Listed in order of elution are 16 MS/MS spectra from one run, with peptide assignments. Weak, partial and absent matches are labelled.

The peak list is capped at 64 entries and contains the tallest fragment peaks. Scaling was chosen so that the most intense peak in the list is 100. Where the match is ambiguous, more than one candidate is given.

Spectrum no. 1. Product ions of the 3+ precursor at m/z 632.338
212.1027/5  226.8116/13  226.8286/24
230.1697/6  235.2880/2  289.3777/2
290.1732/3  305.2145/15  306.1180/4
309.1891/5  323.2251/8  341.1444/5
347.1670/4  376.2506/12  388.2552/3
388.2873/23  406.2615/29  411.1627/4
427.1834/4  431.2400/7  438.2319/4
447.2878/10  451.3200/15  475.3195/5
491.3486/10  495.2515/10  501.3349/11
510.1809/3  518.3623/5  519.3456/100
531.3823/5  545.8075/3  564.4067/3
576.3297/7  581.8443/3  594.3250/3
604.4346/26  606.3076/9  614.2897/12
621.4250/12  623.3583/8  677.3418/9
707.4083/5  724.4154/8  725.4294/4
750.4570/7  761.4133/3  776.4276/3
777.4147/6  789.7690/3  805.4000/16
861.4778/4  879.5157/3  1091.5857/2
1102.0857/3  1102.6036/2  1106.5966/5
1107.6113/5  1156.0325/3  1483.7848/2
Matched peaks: 451.3200 y1 +K(tmtpro), 564.4067 y2 +L, 621.4250 y3 +G, 879.5157 y5 +EE, 545.8075 y7^2 +PN, 606.3076 b3 +(tmtpro)-GDE, 677.3418 b4 +A, 805.4000 b5 +Q, 305.2145 tag ion
Possible sequences:
1. (tmtpro)-GDEAQPNEEGLK(tmtpro)	good, 90%
Chemical formula: C68[13C]14H133N17[15N]4O29; Calculated monoisotopic mass: 1893.9929 Da; Precursor neutral mass: 1893.992 Da

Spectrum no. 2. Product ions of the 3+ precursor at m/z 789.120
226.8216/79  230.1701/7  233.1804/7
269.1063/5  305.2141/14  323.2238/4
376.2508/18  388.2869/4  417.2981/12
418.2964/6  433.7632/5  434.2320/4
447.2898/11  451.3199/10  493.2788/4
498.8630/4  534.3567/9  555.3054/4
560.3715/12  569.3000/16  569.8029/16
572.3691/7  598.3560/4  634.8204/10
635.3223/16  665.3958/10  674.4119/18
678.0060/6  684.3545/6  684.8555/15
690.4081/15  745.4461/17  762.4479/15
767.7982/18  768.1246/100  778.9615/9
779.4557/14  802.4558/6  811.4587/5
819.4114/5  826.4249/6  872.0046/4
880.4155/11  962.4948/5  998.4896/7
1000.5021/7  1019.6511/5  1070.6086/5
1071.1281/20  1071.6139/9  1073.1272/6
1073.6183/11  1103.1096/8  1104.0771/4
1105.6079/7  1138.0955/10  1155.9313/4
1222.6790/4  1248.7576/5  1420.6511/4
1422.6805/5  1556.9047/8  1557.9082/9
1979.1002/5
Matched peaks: 417.2981 y4^2, 1019.6511 y6 +AD, 1248.7576 y9 +GTA, 376.2508 b1 +(tmtpro)-A, 447.2898 b2 +A, 560.3715 b3 +I, 674.4119 b4 +N, 745.4461 b5 +A, 1556.9047 y12-64, 305.2141 tag ion, 1557.9082 y12-64 isotope
Possible sequences:
1. (tmtpro)-AAINAPM(ox)QGTAADIIK(tmtpro)R	good, 90%
Chemical formula: C90[13C]14H179N25[15N]4O30S; Calculated monoisotopic mass: 2364.3444 Da; Precursor neutral mass: 2364.338 Da

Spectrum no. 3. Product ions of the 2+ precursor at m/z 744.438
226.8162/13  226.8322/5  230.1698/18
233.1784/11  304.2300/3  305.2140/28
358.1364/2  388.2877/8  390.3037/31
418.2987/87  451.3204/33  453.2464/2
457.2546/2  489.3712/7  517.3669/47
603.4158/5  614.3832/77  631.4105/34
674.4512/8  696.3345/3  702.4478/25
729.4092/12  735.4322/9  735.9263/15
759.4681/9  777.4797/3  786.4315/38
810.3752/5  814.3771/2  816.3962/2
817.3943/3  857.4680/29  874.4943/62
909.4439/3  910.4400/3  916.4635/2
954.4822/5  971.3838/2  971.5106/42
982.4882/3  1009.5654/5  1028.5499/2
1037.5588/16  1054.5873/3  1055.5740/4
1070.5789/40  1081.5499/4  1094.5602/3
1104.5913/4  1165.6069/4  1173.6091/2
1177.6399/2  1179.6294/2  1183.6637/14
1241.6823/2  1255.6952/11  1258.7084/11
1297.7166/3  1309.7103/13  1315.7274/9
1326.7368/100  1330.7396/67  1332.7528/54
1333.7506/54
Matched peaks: 451.3204 y1 +K(tmtpro), 614.3832 y2 +Y, 729.4092 y3 +D, 786.4315 y4 +G, 857.4680 y5 +A, 971.5106 y6 +N, 1070.5789 y7 +V, 418.2987 b1 +(tmtpro)-L, 517.3669 b2 +V, 631.4105 b3 +N, 702.4478 b4 +A, 759.4681 b5 +G, 874.4943 b6 +D, 1037.5588 b7 +Y, 954.4822 y6-17, 390.3037 a1, 489.3712 a2, 603.4158 a3, 674.4512 a4, 1009.5654 a7, 735.4322 prec-18^2, 735.9263 prec-17^2, 358.1364 NAGD internal, 305.2140 tag ion
Possible sequences:
1. (tmtpro)-LVNAGDYK(tmtpro)	firm, 99%
Chemical formula: C55[13C]14H112N12[15N]4O19; Calculated monoisotopic mass: 1486.8641 Da; Precursor neutral mass: 1486.861 Da

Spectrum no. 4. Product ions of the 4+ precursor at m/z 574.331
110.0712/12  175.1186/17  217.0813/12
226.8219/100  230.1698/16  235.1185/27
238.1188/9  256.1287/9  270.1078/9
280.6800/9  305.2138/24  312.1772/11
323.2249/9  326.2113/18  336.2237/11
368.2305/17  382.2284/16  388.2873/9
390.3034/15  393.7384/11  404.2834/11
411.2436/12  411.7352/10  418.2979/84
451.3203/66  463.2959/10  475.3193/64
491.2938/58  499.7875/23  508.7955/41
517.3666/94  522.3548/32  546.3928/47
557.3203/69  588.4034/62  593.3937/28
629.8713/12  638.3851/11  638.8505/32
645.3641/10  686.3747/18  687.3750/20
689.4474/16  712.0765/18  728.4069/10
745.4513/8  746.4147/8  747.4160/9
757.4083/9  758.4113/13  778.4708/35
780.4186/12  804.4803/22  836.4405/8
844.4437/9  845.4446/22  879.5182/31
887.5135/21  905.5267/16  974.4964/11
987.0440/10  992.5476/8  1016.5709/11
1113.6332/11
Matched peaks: 451.3203 y1 +K(tmtpro), 522.3548 y2 +A, 593.3937 y3 +A, 778.4708 y5 +GQ, 879.5182 y6 +T, 1016.5709 y7 +H, 508.7955 y7^2, 1113.6332 y8 +P, 557.3203 y8^2, 638.8505 y9^2 +Y, 418.2979 b1 +(tmtpro)-L, 517.3666 b2 +V, 588.4034 b3 +A, 689.4474 b4 +T, 804.4803 b5 +D, 905.5267 b6 +T, 499.7875 y7-18^2, 845.4446 y13-17^2, 887.5135 b6-18, 390.3034 a1, 217.0813 TD internal, 235.1185 PH internal, 110.0712 imm H, 305.2138 tag ion
Possible sequences:
1. (tmtpro)-LVATDTIYPHTGQAAK(tmtpro)	firm, 99%
Chemical formula: C91[13C]14H170N22[15N]4O30; Calculated monoisotopic mass: 2293.2927 Da; Precursor neutral mass: 2293.295 Da
Looks chimeric with: (tmtpro)-WPGTESAFQVHR/3 at m/z 573.64, with 175.1186 y1, 312.1772 y2, 411.2436 y3, 645.3641 b3, 686.3747 y5, 746.4147 b4, 757.4083 y6, 844.4437 y7

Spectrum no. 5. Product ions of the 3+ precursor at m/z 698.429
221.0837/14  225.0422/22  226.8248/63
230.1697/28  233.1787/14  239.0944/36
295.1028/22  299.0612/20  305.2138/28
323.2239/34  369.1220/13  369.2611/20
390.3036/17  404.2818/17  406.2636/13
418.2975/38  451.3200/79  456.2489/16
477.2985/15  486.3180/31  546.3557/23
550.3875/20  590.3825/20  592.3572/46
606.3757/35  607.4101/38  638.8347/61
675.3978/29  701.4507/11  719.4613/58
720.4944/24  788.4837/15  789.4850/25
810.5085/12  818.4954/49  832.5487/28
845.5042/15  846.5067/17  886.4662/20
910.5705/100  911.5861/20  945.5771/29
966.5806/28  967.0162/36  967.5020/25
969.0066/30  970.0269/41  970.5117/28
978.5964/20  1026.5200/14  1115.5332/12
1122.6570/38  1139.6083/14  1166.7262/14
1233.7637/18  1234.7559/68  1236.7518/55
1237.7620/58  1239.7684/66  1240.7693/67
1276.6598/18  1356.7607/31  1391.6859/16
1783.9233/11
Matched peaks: 910.5705 y8, 1122.6570 y10 +PD, 1356.7607 y12 +PH, 369.2611 b1^2 +(tmtpro)-K(tmtpro), 486.3180 b3^2 +PH, 592.3572 b5^2 +PD, 810.5085 b9^2, 305.2138 tag ion
Possible sequences:
1. (tmtpro)-K(tmtpro)PHPDPLLLVAER	good, 90%
Chemical formula: C84[13C]14H163N21[15N]4O24; Calculated monoisotopic mass: 2092.2654 Da; Precursor neutral mass: 2092.265 Da

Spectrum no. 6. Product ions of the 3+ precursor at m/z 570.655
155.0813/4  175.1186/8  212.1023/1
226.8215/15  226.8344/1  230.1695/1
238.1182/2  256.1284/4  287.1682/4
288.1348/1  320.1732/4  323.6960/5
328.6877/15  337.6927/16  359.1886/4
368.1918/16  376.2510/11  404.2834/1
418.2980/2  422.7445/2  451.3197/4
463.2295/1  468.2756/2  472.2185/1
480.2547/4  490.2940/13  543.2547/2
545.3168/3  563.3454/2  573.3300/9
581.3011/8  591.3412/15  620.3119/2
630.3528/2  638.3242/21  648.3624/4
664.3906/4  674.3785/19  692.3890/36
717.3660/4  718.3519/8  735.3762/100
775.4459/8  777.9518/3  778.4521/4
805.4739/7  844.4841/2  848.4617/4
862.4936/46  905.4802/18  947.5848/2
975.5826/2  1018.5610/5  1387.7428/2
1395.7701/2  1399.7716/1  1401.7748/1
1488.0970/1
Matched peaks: 175.1186 y1 +R, 480.2547 y4 +FSA, 581.3011 y5 +T, 638.3242 y6 +G, 735.3762 y7 +P, 368.1918 y7^2, 848.4617 y8 +I, 905.4802 y9 +G, 1018.5610 y10 +I, 376.2510 b1 +(tmtpro)-A, 490.2940 b2 +N, 591.3412 b3 +T, 692.3890 b4 +T, 805.4739 b5 +I, 862.4936 b6 +G, 975.5826 b7 +I, 463.2295 y4-17, 620.3119 y6-18, 717.3660 y7-18, 718.3519 y7-17, 359.1886 y7-18^2, 573.3300 b3-18, 674.3785 b4-18, 844.4841 b6-18, 563.3454 a3, 664.3906 a4, 947.5848 a7, 155.0813 PG internal, 238.1182 PGT-18 internal, 256.1284 PGT internal
Possible sequences:
1. (tmtpro)-ANTTIGIPGTFSAR	firm, 99%
Chemical formula: C69[13C]7H125N19[15N]2O23; Calculated monoisotopic mass: 1708.9433 Da; Precursor neutral mass: 1708.943 Da

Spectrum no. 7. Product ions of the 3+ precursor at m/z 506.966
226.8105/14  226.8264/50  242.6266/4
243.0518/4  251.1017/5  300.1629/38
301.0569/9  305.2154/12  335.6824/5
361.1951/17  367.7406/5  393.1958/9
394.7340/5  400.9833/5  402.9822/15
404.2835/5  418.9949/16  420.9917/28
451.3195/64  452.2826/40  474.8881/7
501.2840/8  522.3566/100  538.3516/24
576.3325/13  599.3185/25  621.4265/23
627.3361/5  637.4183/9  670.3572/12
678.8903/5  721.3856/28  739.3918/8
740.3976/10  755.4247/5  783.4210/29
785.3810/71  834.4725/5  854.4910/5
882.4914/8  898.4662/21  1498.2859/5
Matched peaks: 451.3195 y1 +K(tmtpro), 522.3566 y2 +A, 621.4265 y3 +V, 452.2826 b1 +(tmtpro)-F, 599.3185 b2 +M(ox), 670.3572 b3 +A, 785.3810 b4 +D, 898.4662 b5 +L, 721.3856 b4-64, 834.4725 b5-64, 305.2154 tag ion
Possible sequences:
1. (tmtpro)-FM(ox)ADLVAK(tmtpro)	firm, 99%
Chemical formula: C57[13C]14H117N11[15N]4O18S; Calculated monoisotopic mass: 1517.8773 Da; Precursor neutral mass: 1517.876 Da

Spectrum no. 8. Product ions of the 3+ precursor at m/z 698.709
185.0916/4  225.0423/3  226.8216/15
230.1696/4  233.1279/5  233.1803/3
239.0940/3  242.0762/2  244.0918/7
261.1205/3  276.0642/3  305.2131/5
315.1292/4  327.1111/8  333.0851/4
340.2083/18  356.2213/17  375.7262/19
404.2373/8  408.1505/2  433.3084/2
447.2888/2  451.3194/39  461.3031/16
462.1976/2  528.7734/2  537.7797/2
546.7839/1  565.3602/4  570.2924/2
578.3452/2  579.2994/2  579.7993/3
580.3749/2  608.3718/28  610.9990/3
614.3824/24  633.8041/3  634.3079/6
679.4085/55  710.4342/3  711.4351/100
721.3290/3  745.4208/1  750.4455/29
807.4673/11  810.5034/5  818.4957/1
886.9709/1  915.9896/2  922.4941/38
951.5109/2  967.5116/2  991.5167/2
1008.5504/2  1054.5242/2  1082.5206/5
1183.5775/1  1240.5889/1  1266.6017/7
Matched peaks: 451.3194 y1 +K(tmtpro), 614.3824 y2 +Y, 711.4351 y3 +P, 356.2213 y3^2, 810.5034 y4 +V, 461.3031 b2 +(tmtpro)-GV, 608.3718 b3 +F, 679.4085 b4 +A, 750.4455 b5 +A, 807.4673 b6 +G, 922.4941 b7 +D, 1082.5206 b8 +C(cam), 1183.5775 b9 +T, 1266.6017 b10-18, 433.3084 a2, 580.3749 a3, 1054.5242 a8, 233.1279 PY-28 internal, 244.0918 AGD internal, 261.1205 PY internal, 276.0642 DC(cam) internal, 315.1292 AAGD internal, 333.0851 GDC(cam) internal, 462.1976 C(cam)TTV internal, 305.2131 tag ion
Possible sequences:
1. (tmtpro)-GVFAAGDC(cam)TTVPYK(tmtpro)	firm, 99%
Chemical formula: C82[13C]14H150N18[15N]4O27S; Calculated monoisotopic mass: 2093.1113 Da; Precursor neutral mass: 2093.105 Da

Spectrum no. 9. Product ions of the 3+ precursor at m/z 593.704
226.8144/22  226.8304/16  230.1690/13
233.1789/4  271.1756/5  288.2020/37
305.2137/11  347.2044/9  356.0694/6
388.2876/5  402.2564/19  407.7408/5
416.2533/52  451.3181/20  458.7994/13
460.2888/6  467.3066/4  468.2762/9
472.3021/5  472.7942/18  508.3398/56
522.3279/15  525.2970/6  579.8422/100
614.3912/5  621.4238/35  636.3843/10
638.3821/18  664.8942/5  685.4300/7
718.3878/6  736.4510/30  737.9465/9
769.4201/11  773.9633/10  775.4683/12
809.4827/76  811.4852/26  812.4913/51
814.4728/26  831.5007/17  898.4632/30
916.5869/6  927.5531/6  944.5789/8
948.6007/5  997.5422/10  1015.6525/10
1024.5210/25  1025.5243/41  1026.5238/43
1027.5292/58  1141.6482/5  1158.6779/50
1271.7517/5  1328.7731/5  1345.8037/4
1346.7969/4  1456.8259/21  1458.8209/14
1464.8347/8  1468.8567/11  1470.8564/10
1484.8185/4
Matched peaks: 451.3181 y1 +K(tmtpro), 508.3398 y2 +G, 621.4238 y3 +L, 736.4510 y4 +D, 948.6007 y6 +IV, 831.5007 b5, 416.2533 b5^2, 944.5789 b6 +I, 472.7942 b6^2, 522.3279 b7^2 +V, 1158.6779 b8 +D, 579.8422 b8^2, 1271.7517 b9 +L, 636.3843 b9^2, 1328.7731 b10 +G, 664.8942 b10^2, 614.3912 b3-17, 685.4300 b4-17, 814.4728 b5-17, 407.7408 b5-17^2, 927.5531 b6-17, 1141.6482 b8-17, 916.5869 a6, 305.2137 tag ion
Possible sequences:
1. (tmtpro)-RLGAEIVDLGK(tmtpro)	firm, 99%
Chemical formula: C67[13C]14H141N17[15N]4O22; Calculated monoisotopic mass: 1778.0911 Da; Precursor neutral mass: 1778.090 Da

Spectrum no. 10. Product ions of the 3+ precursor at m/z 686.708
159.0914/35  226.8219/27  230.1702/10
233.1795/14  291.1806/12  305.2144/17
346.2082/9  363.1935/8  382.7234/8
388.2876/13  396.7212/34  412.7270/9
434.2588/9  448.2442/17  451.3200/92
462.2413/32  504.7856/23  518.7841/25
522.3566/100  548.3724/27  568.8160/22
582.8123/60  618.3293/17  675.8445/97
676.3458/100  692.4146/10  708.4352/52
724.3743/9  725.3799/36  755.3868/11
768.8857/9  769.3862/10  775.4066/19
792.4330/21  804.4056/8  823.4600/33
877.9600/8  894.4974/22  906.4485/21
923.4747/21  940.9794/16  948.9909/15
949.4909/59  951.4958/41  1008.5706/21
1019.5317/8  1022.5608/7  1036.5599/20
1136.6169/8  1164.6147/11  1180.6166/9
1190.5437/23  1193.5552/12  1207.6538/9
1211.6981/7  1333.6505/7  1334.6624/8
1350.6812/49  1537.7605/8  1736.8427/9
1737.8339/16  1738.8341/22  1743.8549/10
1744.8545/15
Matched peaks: 451.3200 y1 +K(tmtpro), 522.3566 y2 +A, 708.4352 y3 +W, 823.4600 y4 +D, 894.4974 y5 +A, 1022.5608 y6 +Q, 792.4330 b4, 396.7212 b4^2, 923.4747 b5 +M, 462.2413 b5^2, 1036.5599 b6 +I, 518.7841 b6^2, 1164.6147 b7 +Q, 582.8123 b7^2, 618.3293 b8^2 +A, 1350.6812 b9 +D, 675.8445 b9^2, 768.8857 b10^2 +W, 804.4056 b11^2 +A, 346.2082 y3-17^2, 775.4066 b4-17, 906.4485 b5-17, 1019.5317 b6-17, 1333.6505 b9-17, 1008.5706 a6, 1136.6169 a7, 159.0914 imm W, 305.2144 tag ion, 676.3458 b9^2 isotope, 769.3862 b10^2 isotope, 1334.6624 b9-17 isotope
Possible sequences:
1. (tmtpro)-RMAEMIQADWAK(tmtpro)	firm, 99%
Chemical formula: C78[13C]14H150N20[15N]4O24S2; Calculated monoisotopic mass: 2057.1047 Da; Precursor neutral mass: 2057.102 Da

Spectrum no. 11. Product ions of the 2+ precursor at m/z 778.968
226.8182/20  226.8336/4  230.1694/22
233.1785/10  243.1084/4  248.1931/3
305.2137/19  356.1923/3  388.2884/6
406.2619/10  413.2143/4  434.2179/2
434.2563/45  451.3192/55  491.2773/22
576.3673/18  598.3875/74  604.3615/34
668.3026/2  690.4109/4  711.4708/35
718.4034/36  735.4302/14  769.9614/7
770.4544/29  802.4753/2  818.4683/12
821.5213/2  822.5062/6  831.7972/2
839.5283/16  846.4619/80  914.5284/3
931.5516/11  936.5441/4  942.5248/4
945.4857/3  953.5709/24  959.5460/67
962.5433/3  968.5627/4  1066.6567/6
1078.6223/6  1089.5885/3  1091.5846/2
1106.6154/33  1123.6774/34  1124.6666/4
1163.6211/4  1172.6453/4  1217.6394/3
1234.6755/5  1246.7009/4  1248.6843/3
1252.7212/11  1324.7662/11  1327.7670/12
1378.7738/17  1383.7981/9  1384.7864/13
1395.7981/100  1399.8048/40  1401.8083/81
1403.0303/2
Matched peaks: 451.3192 y1 +K(tmtpro), 598.3875 y2 +F, 711.4708 y3 +I, 839.5283 y4 +Q, 953.5709 y5 +N, 1066.6567 y6 +L, 1123.6774 y7 +G, 434.2563 b1 +(tmtpro)-E, 491.2773 b2 +G, 604.3615 b3 +L, 718.4034 b4 +N, 846.4619 b5 +Q, 959.5460 b6 +I, 1106.6154 b7 +F, 821.5213 y4-18, 822.5062 y4-17, 936.5441 y5-17, 942.5248 b6-17, 1089.5885 b7-17, 406.2619 a1, 576.3673 a3, 690.4109 a4, 818.4683 a5, 931.5516 a6, 1078.6223 a7, 769.9614 prec-18^2, 770.4544 prec-17^2, 243.1084 NQ internal, 356.1923 LNQ internal, 413.2143 GLNQ internal, 305.2137 tag ion
Possible sequences:
1. (tmtpro)-EGLNQIFK(tmtpro)	tentative, 50%
2. (tmtpro)-EGLNQLFK(tmtpro)	tentative, 50%
Precursor neutral mass: 1555.921 Da

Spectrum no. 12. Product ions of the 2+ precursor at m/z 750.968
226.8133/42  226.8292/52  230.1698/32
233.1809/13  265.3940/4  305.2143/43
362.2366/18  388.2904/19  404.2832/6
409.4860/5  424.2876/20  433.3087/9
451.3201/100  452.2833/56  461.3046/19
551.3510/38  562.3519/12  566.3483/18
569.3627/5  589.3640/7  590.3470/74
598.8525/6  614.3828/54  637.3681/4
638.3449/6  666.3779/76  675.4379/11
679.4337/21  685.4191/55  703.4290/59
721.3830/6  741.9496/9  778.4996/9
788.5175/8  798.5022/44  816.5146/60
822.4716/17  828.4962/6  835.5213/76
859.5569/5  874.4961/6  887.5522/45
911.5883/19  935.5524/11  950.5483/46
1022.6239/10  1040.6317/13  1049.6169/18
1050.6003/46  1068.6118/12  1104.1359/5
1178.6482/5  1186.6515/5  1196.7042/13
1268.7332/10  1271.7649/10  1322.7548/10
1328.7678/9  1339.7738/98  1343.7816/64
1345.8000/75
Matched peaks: 451.3201 y1 +K(tmtpro), 614.3828 y2 +Y, 685.4191 y3 +A, 798.5022 y4 +L, 911.5883 y5 +I, 1040.6317 y6 +E, 362.2366 b1 +(tmtpro)-G, 461.3046 b2 +V, 590.3470 b3 +E, 703.4290 b4 +I, 816.5146 b5 +L, 887.5522 b6 +A, 1022.6239 y6-18, 433.3087 a2, 562.3519 a3, 675.4379 a4, 788.5175 a5, 859.5569 a6, 305.2143 tag ion
Possible sequences:
1. (tmtpro)-GVEILAYK(tmtpro)	firm, 99%
Chemical formula: C58[13C]14H119N11[15N]4O18; Calculated monoisotopic mass: 1499.9209 Da; Precursor neutral mass: 1499.921 Da

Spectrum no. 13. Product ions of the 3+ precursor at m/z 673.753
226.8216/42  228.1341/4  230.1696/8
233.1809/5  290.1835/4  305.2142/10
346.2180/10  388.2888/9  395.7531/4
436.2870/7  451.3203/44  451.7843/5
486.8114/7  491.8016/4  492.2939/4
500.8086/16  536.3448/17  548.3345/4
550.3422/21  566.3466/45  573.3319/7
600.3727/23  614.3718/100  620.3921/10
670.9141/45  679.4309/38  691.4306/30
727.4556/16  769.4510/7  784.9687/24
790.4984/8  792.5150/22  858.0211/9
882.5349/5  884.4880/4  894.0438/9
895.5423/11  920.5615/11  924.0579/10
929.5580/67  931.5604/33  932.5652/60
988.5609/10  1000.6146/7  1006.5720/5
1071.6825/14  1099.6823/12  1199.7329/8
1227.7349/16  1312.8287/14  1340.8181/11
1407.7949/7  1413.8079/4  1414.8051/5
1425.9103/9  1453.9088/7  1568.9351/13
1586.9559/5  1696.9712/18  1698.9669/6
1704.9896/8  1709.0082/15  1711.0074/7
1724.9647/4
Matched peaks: 451.3203 y1 +K(tmtpro), 566.3466 y2 +D, 679.4309 y3 +L, 792.5150 y4 +L, 1000.6146 b6, 500.8086 b6^2, 1099.6823 b7 +V, 550.3422 b7^2, 1227.7349 b8 +Q, 614.3718 b8^2, 1340.8181 b9 +L, 670.9141 b9^2, 1453.9088 b10 +L, 727.4556 b10^2, 1568.9351 b11 +D, 784.9687 b11^2, 548.3345 y2-18, 451.7843 y5-18^2, 573.3319 b2-17, 769.4510 b4-17, 882.5349 b5-17, 491.8016 b6-18^2, 492.2939 b6-17^2, 1071.6825 a7, 1312.8287 a9, 1425.9103 a10, 228.1341 VQ internal, 305.2142 tag ion
Possible sequences:
1. (tmtpro)-ERPVLTVQLLDK(tmtpro)	firm, 99%
Chemical formula: C79[13C]14H161N19[15N]4O25; Calculated monoisotopic mass: 2018.2385 Da; Precursor neutral mass: 2018.237 Da

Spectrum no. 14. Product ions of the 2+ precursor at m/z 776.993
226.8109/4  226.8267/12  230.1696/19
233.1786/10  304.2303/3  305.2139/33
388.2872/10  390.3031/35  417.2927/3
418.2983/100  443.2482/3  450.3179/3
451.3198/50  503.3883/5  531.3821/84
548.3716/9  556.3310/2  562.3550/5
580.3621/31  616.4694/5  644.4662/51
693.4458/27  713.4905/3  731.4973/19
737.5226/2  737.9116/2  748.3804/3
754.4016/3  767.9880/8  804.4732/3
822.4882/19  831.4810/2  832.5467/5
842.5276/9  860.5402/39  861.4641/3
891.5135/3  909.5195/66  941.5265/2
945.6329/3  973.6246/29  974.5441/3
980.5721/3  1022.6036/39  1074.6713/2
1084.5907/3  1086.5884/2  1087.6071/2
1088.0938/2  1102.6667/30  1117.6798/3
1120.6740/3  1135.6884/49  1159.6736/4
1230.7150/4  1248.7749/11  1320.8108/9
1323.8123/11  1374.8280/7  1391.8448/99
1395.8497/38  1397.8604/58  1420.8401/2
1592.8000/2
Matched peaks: 451.3198 y1 +K(tmtpro), 580.3621 y2 +E, 693.4458 y3 +L, 822.4882 y4 +E, 909.5195 y5 +S, 1022.6036 y6 +I, 1135.6884 y7 +I, 418.2983 b1 +(tmtpro)-I, 531.3821 b2 +I, 644.4662 b3 +I, 731.4973 b4 +S, 860.5402 b5 +E, 973.6246 b6 +L, 1102.6667 b7 +E, 562.3550 y2-18, 804.4732 y4-18, 891.5135 y5-18, 1117.6798 y7-18, 713.4905 b4-18, 842.5276 b5-18, 390.3031 a1, 503.3883 a2, 616.4694 a3, 832.5467 a5, 945.6329 a6, 1074.6713 a7, 767.9880 prec-18^2, 443.2482 IISE internal, 305.2139 tag ion
Possible sequences:
1. (tmtpro)-IIISELEK(tmtpro)	firm, 99%
Chemical formula: C59[13C]14H127N11[15N]4O20; Calculated monoisotopic mass: 1551.9733 Da; Precursor neutral mass: 1551.971 Da

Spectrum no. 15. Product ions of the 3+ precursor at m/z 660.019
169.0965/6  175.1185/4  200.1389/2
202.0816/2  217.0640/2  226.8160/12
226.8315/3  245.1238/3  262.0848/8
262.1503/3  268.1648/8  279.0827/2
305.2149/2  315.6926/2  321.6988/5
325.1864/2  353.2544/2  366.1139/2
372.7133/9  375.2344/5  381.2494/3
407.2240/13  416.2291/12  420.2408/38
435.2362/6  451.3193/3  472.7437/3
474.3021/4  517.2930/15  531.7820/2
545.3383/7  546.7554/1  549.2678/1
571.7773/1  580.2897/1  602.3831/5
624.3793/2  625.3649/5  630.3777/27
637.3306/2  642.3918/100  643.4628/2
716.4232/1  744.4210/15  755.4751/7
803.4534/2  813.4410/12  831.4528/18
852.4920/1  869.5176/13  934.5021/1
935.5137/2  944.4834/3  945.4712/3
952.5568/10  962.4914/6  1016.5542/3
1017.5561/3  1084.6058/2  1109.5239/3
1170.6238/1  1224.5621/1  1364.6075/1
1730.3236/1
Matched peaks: 175.1185 y1 +R, 262.1503 y2 +S, 375.2344 y3 +L, 474.3021 y4 +V, 545.3383 y5 +A, 642.3918 y6 +P, 321.6988 y6^2, 755.4751 y7 +I, 869.5176 y8 +N, 1016.5542 y9 +M(ox), 420.2408 b1 +(tmtpro)-D, 517.2930 b2 +P, 630.3777 b3 +L, 744.4210 b4 +N, 831.4528 b5 +S, 962.4914 b6 +M, 1109.5239 b7 +M(ox), 245.1238 y2-17, 624.3793 y6-18, 625.3649 y6-17, 852.4920 y8-17, 952.5568 y9-64, 1170.6238 y11-64, 813.4410 b5-18, 944.4834 b6-18, 945.4712 b6-17, 602.3831 a3, 716.4232 a4, 803.4534 a5, 934.5021 a6, 169.0965 PA internal, 202.0816 NS internal, 262.0848 M(ox)N internal, 268.1648 PAV internal, 279.0827 MM(ox) internal, 325.1864 PLN internal, 366.1139 SMM(ox) internal, 381.2494 IPAV internal, 305.2149 tag ion, 1017.5561 y9 isotope
Possible sequences:
1. (tmtpro)-DPLNSMM(ox)NIPAVLSR	firm, 99%
Chemical formula: C78[13C]7H145N21[15N]2O26S2; Calculated monoisotopic mass: 1977.0348 Da; Precursor neutral mass: 1977.035 Da

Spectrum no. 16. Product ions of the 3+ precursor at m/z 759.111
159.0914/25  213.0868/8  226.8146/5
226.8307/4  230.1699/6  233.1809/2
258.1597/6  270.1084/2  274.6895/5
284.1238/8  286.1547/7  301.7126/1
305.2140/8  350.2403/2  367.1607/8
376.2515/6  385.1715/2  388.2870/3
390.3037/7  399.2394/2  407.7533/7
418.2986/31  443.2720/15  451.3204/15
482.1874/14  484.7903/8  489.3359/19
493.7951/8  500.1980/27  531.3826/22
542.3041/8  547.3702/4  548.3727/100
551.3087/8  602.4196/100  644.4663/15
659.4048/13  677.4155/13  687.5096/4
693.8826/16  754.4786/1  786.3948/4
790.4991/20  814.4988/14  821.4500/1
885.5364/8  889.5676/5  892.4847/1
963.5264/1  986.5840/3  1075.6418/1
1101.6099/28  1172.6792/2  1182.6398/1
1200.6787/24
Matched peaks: 451.3204 y1 +K(tmtpro), 548.3727 y2 +P, 274.6895 y2^2, 677.4155 y3 +E, 790.4991 y4 +I, 889.5676 y5 +V, 1075.6418 y6 +W, 376.2515 b1 +(tmtpro)-A, 489.3359 b2 +L, 602.4196 b3 +L, 814.4988 b5 +PD, 885.5364 b6 +A, 986.5840 b7 +T, 1101.6099 b8 +D, 1200.6787 b9 +V, 659.4048 y3-18, 1172.6792 a9, 213.0868 PD internal, 258.1597 VW-28 internal, 284.1238 PDA internal, 286.1547 VW internal, 385.1715 PDAT internal, 399.2394 WVI internal, 500.1980 PDATD internal, 159.0914 imm W, 305.2140 tag ion
Possible sequences:
1. (tmtpro)-ALLPDATDVWVIEPK(tmtpro)	firm, 99%
Chemical formula: C94[13C]14H173N19[15N]4O29; Calculated monoisotopic mass: 2274.3121 Da; Precursor neutral mass: 2274.311 Da

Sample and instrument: Proteins were subjected to digestion with trypsin. For these measurements the instrument was Orbitrap Fusion Lumos.